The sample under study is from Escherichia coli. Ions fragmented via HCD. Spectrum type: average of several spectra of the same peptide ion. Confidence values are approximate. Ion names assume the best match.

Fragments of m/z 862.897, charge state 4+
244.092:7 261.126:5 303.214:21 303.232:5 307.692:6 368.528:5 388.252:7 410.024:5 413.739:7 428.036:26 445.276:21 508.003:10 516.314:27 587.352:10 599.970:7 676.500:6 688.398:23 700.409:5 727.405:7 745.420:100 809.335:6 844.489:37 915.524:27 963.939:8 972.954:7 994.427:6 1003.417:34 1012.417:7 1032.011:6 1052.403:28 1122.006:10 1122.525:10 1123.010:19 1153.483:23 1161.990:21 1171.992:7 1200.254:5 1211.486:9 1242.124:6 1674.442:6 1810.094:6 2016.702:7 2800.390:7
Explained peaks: 388.252 is y3, 445.276 is y4, 516.314 is y5, 587.352 is y6, 688.398 is y7, 745.420 is y8, 844.489 is y9, 915.524 is y10, 244.092 is b3, 727.405 is y8-H2O, 413.739 is y9-H2O²⁺, 1012.417 is b19-H3PO4²⁺, 1052.403 is b19-H2O²⁺, 1161.990 is b22-H3PO4²⁺
Shortlist: {"DAGYT(ph)AVISHRSGETEDAT(ph)IADLAVGTAAGQIK": "15%", "DAGYT(ph)AVISHRS(ph)GETEDATIADLAVGTAAGQIK": "10%", "DAGYT(ph)AVISHRSGET(ph)EDATIADLAVGTAAGQIK": "10%", "DAGYT(ph)AVIS(ph)HRSGETEDATIADLAVGTAAGQIK": "10%", "something else": "55%"}